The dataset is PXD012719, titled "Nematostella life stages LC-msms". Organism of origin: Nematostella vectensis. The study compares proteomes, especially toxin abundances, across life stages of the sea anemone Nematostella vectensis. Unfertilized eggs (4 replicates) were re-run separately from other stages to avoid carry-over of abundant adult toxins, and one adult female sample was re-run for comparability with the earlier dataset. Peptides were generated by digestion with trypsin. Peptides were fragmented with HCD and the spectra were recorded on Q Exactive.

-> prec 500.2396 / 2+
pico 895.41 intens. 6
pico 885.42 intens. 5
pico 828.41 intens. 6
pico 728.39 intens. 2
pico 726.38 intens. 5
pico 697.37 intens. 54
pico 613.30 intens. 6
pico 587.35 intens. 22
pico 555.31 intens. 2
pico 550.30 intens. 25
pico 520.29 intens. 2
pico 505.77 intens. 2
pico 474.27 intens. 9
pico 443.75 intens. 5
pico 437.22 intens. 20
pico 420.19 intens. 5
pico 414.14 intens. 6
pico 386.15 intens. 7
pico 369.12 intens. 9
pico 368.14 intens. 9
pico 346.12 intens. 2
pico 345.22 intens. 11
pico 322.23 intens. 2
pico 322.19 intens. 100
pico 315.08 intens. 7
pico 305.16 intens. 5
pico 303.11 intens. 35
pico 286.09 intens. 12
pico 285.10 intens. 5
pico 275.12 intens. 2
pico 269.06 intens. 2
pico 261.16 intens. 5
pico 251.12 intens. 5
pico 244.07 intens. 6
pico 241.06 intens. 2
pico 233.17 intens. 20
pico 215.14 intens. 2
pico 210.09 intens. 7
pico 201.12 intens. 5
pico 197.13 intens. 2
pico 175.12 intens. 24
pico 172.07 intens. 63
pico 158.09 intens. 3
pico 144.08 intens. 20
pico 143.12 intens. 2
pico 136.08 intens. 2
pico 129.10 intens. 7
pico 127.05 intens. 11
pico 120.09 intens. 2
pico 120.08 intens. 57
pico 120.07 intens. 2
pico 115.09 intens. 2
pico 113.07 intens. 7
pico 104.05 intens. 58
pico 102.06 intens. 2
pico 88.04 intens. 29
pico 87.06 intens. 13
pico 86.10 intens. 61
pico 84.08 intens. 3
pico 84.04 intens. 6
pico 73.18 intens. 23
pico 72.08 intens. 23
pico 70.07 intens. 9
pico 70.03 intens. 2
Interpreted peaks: 322.19 y2, 172.07 b2, 86.10 imm(L/I), 104.05 imm(M), 120.08 imm(F), 697.37 y5, 303.11 b3, 88.04 imm(D), 550.30 y4, 175.12 y1, 144.08 a2, 437.22 y3, 233.17 internal FI-CO, 87.06 a1, 286.09 b3-NH3, 828.41 y6, 305.16 y2-NH3, 261.16 internal FI, 285.10 b3-H2O, 420.19 y3-NH3, 158.09 y1-NH3, 275.12 a3
Proposed sequence: NGMFIDFR (confidence 0.99)
Elemental formula: C45H66N12O12S; Monoisotopic mass: 998.4644 Da; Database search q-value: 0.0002; Neutral mass: 998.465 Da